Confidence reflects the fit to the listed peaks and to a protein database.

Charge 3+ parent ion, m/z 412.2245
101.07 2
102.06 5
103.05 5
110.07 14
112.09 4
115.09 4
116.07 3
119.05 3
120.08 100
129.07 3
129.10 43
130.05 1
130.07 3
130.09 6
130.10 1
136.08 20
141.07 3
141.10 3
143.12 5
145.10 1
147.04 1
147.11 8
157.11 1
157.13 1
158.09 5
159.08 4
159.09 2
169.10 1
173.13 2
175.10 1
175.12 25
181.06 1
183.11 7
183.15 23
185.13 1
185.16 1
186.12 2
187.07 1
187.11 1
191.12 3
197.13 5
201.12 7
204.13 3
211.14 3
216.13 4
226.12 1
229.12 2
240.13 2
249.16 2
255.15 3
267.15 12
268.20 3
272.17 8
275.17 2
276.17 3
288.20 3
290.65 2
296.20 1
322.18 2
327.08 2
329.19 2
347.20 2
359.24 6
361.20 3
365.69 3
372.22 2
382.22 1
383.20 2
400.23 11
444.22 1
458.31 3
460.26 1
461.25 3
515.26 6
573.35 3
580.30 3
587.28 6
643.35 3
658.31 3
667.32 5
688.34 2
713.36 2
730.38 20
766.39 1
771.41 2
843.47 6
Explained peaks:
175.12,y1
272.17,y2
400.23,y3
515.26,y4
643.35,y5
322.18,y5 2+
730.38,y6
365.69,y6 2+
843.47,y7
157.11,y1-H2O
158.09,y1-NH3
255.15,y2-NH3
382.22,y3-H2O
383.20,y3-NH3
713.36,y6-NH3
267.15,a2
173.13,IS-CO internal
183.11,IS-H2O internal
183.15,PI-CO internal
201.12,IS internal
211.14,PI internal
216.13,SK internal
226.12,QP internal
101.07,imm Q
112.09,imm R-NH3
120.08,imm F
Peptide matches:
1) FFPISKDQPR - confident, 99%
Modified residues: none
Elemental formula: C58H87N15O15
Precursor error: +0.9 ppm
Order taken from the database: F1-P3

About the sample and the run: Biological source: Homo sapiens. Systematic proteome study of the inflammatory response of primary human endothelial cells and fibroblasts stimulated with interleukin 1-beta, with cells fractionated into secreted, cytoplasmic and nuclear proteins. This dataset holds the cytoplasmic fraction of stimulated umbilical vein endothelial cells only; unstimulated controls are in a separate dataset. Conditions of this sample: strain: HUVEC (primary human umbilical vein endothelial cells); material: endothelial cells; treatment: interleukin 1-beta; extract: cytoplasmic fraction; method: Q Exactive, data-dependent acquisition, label-free. The digesting enzyme was trypsin. The data were collected using HCD fragmentation.